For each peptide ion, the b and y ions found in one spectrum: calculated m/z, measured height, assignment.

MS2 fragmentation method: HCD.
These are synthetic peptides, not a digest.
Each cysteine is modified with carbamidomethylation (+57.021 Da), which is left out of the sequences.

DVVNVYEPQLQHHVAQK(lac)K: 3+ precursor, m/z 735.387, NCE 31
(147.113,212) (y1)
(215.103,711) (b2)
(314.171,215) (b3)
(347.229,123) (y2)
(391.730,12) (y6(2+))
(428.214,201) (b4)
(460.259,13) (y7(2+))
(475.287,56) (y3)
(527.282,111) (b5)
(546.325,297) (y4)
(644.860,18) (y10(2+))
(645.393,61) (y5)
(693.386,1000) (y11(2+))
(757.907,97) (y12(2+))
(782.452,103) (y6)
(819.388,9) (b7)
(839.439,534) (y13(2+))
(888.973,148) (y14(2+))
(919.511,96) (y7)
(929.466,40) (b16(2+))
(945.995,238) (y15(2+))
(1047.569,87) (y8)
(1160.653,55) (y9)
(1288.712,20) (y10)
(1385.765,96) (y11)
(1677.871,16) (y13)

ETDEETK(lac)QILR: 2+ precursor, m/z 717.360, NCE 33
(175.119,1000) (y1)
(231.098,88) (b2)
(288.203,470) (y2)
(401.287,242) (y3)
(529.346,358) (y4)
(652.838,121) (y10(2+))
(729.462,283) (y5)
(830.509,613) (y6)
(959.552,489) (y7)
(1088.595,199) (y8)
(1203.622,192) (y9)

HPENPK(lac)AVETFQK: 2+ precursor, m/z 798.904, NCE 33
(147.113,224) (y1)
(235.119,1000) (b2)
(275.171,291) (y2)
(364.162,129) (b3)
(388.190,60) (b6(2+))
(422.240,223) (y3)
(423.709,140) (b7(2+))
(478.204,90) (b4)
(523.287,219) (y4)
(560.306,118) (y9(2+))
(652.330,254) (y5)
(730.375,239) (y12(2+))
(751.398,168) (y6)
(775.373,84) (b6)
(822.436,249) (y7)
(846.410,164) (b7)
(945.479,220) (b8)
(1074.521,92) (b9)
(1119.604,543) (y9)
(1175.569,88) (b10)
(1233.647,316) (y10)
(1322.638,145) (b11)
(1362.690,282) (y11)
(1450.696,96) (b12)
(1459.743,210) (y12)

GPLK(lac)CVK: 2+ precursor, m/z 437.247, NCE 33
(147.113,393) (y1)
(155.081,1000) (b2)
(246.181,148) (y2)
(268.166,84) (b3)
(468.282,81) (b4)
(628.312,67) (b5)
(727.381,17) (b6)

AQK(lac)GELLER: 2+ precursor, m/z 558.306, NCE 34
(175.119,265) (y1)
(200.103,225) (b2)
(304.162,122) (y2)
(400.219,165) (b3)
(417.246,98) (y3)
(458.759,90) (y7(2+))
(522.788,16) (y8(2+))
(530.330,198) (y4)
(659.372,116) (y5)
(699.367,22) (b6)
(716.394,940) (y6)
(916.510,1000) (y7)

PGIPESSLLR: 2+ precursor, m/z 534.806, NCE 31
(155.081,784) (b2)
(175.119,102) (y1)
(268.166,260) (b3)
(288.203,15) (y2)
(365.218,15) (b4)
(401.227,231) (y7(2+))
(401.287,16) (y3)
(457.769,18) (y8(2+))
(488.319,12) (y4)
(575.351,93) (y5)
(668.325,5) (b7)
(704.394,62) (y6)
(801.446,1000) (y7)
(894.493,1) (b9)
(914.531,18) (y8)
(971.552,86) (y9)

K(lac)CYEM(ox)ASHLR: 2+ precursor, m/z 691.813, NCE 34
(175.119,381) (y1)
(288.203,250) (y2)
(365.687,22) (y6(2+))
(425.262,279) (y3)
(430.208,16) (y7(2+))
(511.740,68) (y8(2+))
(512.294,447) (y4)
(583.331,446) (y5)
(730.366,343) (y6)
(859.409,537) (y7)
(1022.472,1000) (y8)

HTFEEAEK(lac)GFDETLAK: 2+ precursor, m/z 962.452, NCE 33
(147.113,521) (y1)
(218.150,412) (y2)
(239.114,1000) (b2)
(331.234,141) (y3)
(432.282,234) (y4)
(515.225,156) (b4)
(561.324,232) (y5)
(644.267,292) (b5)
(676.351,347) (y6)
(715.305,289) (b6)
(844.347,195) (b7)
(880.441,197) (y8)
(1044.463,537) (b8)
(1080.557,253) (y9)
(1101.485,193) (b9)
(1209.600,199) (y10)
(1280.637,259) (y11)
(1409.679,159) (y12)
(1593.670,134) (b13)
(1685.791,330) (y14)

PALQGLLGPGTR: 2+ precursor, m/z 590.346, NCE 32
(169.097,1000) (b2)
(175.119,110) (y1)
(282.181,174) (b3)
(333.188,6) (y3)
(410.240,48) (b4)
(430.241,41) (y4)
(449.759,151) (y9(2+))
(487.262,188) (y5)
(506.301,16) (y10(2+))
(580.345,42) (b6)
(600.346,129) (y6)
(693.429,7) (b7)
(713.430,56) (y7)
(770.452,301) (y8)
(898.510,943) (y9)
(1011.595,136) (y10)
(1082.632,56) (y11)

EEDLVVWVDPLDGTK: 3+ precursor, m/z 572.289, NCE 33
(147.113,93) (y1)
(259.092,48) (b2)
(305.182,276) (y3)
(315.676,214) (y6(2+))
(373.190,41) (y7(2+))
(374.119,205) (b3)
(420.209,129) (y4)
(487.203,165) (b4)
(533.293,68) (y5)
(586.272,240) (b5)
(630.346,1000) (y6)
(685.340,113) (b6)
(745.373,577) (y7)
(844.441,303) (y8)
(871.420,90) (b7)
(1030.520,80) (y9)